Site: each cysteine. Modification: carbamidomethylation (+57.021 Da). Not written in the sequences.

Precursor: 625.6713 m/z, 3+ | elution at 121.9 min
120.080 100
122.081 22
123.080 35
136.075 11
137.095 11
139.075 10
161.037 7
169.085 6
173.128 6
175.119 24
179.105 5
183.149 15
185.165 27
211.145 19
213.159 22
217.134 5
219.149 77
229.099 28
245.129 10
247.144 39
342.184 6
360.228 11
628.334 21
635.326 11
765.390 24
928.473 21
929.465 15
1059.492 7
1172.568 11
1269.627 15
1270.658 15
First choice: FVLVFPLMYHSLN[Ammonia-loss]GVR
ID confidence: medium, 70%
Peak labels:
175.119 → y1
628.334 → y6
765.390 → y7
928.473 → y8
1059.492 → y9
1172.568 → y10
1269.627 → y11
635.326 → y11(2+)
247.144 → b2
360.228 → b3
219.149 → a2
185.165 → int. VL-CO
213.159 → int. VL
217.134 → int. LM-CO
245.129 → int. LM
342.184 → int. PLM
120.080 → imm F
136.075 → imm Y

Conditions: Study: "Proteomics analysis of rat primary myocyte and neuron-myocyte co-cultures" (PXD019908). Sample origin: Rattus norvegicus. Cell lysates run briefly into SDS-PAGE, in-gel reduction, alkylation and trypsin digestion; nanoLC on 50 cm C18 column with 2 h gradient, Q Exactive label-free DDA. Protease: trypsin. Run on Q Exactive.